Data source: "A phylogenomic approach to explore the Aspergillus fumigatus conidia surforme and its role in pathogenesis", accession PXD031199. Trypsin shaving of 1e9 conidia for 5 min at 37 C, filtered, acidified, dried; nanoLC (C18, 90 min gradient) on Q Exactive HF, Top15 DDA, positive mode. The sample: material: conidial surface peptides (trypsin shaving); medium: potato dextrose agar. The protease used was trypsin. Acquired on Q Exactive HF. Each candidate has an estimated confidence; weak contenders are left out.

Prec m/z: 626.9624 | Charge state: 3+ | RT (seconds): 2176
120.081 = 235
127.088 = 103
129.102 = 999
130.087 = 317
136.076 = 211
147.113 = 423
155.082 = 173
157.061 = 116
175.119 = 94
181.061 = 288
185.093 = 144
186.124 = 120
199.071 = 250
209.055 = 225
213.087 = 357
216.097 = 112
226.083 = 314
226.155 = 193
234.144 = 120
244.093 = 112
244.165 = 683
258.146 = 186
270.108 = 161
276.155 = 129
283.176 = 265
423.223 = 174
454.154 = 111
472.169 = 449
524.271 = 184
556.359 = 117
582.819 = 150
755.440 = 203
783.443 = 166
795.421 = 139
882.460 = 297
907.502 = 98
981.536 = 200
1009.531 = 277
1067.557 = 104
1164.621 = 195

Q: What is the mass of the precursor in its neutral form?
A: With 1.00728 as the proton mass, (m/z − 1.00728) × 3 = 1877.865 Da.

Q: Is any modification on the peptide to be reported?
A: No, nothing to report.

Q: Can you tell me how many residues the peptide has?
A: Its length is 18 residues.

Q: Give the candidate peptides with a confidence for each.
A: ENPDGSDPGKSGTLTFEK (almost certain, 99%)

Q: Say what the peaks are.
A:
m/z 120.081: imm F
m/z 129.102: y1-H2O
m/z 130.087: y1-NH3
m/z 147.113: y1
m/z 216.097: a2
m/z 226.083: b2-H2O
m/z 244.093: b2
m/z 258.146: y2-H2O
m/z 270.108: int. PDG
m/z 276.155: y2
m/z 283.176: int. PGK
m/z 423.223: y3
m/z 472.169: int. PDGSD
m/z 524.271: y4
m/z 582.819: y11^2
m/z 795.421: y7
m/z 882.460: y8
m/z 1067.557: y10
m/z 1164.621: y11

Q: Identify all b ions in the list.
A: b2.

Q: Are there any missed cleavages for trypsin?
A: Total missed: 1 (after K10).

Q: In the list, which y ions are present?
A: y1, y2, y3, y4, y7, y8, y10 and y11.